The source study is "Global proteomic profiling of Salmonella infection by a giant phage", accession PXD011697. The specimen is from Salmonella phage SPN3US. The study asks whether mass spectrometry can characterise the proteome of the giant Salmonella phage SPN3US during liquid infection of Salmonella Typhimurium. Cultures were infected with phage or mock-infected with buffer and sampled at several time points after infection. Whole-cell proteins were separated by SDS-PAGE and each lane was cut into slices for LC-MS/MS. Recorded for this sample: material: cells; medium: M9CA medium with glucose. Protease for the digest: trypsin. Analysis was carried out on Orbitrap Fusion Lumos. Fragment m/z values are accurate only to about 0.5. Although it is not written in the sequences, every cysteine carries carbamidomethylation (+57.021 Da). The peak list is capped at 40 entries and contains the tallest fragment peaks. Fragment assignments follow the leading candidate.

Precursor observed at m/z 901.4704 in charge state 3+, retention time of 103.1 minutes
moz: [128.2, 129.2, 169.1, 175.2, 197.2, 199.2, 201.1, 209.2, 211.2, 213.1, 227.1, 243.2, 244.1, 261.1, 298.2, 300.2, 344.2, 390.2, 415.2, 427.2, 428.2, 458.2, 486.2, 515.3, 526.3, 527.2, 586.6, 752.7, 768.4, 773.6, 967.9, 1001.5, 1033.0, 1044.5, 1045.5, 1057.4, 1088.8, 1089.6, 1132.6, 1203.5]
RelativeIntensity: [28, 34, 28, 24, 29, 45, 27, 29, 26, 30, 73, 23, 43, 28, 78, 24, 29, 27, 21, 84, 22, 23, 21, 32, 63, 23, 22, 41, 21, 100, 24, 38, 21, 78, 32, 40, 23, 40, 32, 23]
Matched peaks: 175.2 (y1), 1044.5 (y10), 773.6 (y14(2+)), 967.9 (y17(2+)), 1033.0 (y18(2+)), 1088.8 (y19(2+)), 1203.5 (y21(2+)), 227.1 (b2), 298.2 (b3), 427.2 (b4), 526.3 (b5), 768.4 (b7), 458.2 (b8(2+)), 1057.4 (b19(2+)), 209.2 (b2-H2O), 199.2 (a2), 428.2 (b4 iso1), 527.2 (b5 iso1), 1045.5 (y10 iso1)
Best hit: [Acetyl]-LAAEVLEM[Oxidation]IEPYIKPGVTTGELDR - 0.40 / something else - 0.60
Observed mass: 2701.389 Da